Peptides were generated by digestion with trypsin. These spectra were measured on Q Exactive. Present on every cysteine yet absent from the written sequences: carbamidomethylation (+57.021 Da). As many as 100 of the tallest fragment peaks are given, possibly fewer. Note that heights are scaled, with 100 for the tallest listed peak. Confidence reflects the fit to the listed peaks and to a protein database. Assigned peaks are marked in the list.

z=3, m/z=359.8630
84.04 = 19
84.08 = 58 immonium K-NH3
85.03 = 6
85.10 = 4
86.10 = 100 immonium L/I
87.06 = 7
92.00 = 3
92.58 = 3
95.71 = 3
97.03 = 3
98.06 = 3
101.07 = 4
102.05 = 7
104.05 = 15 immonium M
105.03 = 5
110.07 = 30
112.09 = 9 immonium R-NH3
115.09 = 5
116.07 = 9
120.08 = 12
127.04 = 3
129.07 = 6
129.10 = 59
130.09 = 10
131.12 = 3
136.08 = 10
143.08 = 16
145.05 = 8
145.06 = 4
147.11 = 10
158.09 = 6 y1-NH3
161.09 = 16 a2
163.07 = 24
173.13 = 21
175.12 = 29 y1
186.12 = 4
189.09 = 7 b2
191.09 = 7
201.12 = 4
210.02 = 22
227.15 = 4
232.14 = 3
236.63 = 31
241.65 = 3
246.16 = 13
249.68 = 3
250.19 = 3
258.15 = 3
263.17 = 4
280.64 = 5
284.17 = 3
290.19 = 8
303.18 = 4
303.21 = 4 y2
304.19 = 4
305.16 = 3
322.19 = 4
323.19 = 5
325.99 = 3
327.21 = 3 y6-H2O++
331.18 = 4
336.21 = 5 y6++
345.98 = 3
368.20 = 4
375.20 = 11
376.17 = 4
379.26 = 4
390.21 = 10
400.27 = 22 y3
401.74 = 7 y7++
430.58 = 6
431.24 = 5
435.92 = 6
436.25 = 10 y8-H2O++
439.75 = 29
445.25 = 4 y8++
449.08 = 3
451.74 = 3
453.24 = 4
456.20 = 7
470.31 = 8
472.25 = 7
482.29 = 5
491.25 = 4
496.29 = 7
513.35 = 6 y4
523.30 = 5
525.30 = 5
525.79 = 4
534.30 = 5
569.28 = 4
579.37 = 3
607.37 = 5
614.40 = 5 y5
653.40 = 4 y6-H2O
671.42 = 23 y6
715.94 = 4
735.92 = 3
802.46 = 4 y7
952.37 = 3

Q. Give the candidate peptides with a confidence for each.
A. TSSMGTLPKR
Conf.: very strong, 99%